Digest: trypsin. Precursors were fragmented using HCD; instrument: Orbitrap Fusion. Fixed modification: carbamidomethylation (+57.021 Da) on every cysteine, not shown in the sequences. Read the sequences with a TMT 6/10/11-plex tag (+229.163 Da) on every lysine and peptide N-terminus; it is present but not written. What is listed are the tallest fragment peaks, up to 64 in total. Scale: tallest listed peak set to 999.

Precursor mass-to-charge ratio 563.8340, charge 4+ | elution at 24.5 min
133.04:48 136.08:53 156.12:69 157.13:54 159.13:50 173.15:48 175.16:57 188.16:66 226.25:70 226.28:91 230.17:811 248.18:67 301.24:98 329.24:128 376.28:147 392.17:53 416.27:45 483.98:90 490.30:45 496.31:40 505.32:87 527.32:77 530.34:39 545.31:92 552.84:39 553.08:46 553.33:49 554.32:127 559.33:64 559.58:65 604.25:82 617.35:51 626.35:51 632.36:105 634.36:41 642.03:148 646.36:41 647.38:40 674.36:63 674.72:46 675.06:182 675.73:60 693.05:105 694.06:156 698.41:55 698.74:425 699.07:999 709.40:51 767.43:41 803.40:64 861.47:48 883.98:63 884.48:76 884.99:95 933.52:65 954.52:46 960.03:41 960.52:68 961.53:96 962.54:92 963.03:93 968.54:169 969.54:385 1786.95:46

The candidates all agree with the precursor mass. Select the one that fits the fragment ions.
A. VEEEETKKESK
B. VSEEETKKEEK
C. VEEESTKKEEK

Best fit: B
b and y ions that find a matching peak: 6 for A, 13 for B and 10 for C.

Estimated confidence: 99%
Labelled peaks: 230.17 -> intact tag; 642.03 -> y10(3+); 376.28 -> y1; 329.24 -> b1; 301.24 -> a1; 545.31 -> b3; 962.54 -> y10(2+); 483.98 -> y6(3+); 505.32 -> y2; 559.58 -> precursor-NH3(4+); 559.33 -> precursor-H2O(4+); 803.40 -> b5; 674.36 -> b4; 626.35 -> b10(3+); 416.27 -> b2; 634.36 -> y3; 646.36 -> a4; 496.31 -> y4(2+)